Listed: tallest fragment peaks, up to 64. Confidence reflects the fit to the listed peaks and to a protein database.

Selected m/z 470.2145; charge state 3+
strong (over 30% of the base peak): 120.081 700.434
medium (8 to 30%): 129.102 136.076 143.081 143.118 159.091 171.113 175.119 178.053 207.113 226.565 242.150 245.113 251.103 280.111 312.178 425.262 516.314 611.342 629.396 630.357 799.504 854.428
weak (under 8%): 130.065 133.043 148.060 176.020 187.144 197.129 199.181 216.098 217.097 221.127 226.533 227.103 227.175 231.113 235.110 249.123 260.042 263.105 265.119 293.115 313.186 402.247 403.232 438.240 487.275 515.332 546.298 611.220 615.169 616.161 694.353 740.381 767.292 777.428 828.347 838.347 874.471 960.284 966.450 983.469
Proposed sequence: FDYENEWIHR, probability 0.99
Calculated monoisotopic mass: 1407.6208 Da
Mass error: +0.6 ppm
Share of listed intensity explained: 37%
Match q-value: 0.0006
Source protein: Beta-galactosidase (Ferpe_0848, H9UBS1)
Specificity: one end was not made by the enzyme
Residues whose order the peaks leave open: F1-D2
Annotation: 120.081 is Imm-F, 136.076 is Imm-Y, 175.119 is y1, 159.091 is Imm-W, 312.178 is y2, 611.342 is y4, 854.428 is y6, 425.262 is y3, 235.110 is a2, 740.381 is y5, 983.469 is y7, 263.105 is b2, 966.450 is y7-NH3

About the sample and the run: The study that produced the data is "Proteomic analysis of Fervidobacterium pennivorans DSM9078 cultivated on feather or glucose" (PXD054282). The origin of the sample is Fervidobacterium pennivorans DSM 9078. Recorded for this sample: strain: DSM 9078; genome: CP003260. Proteins were digested with trypsin. Recorded on Orbitrap Exploris 480.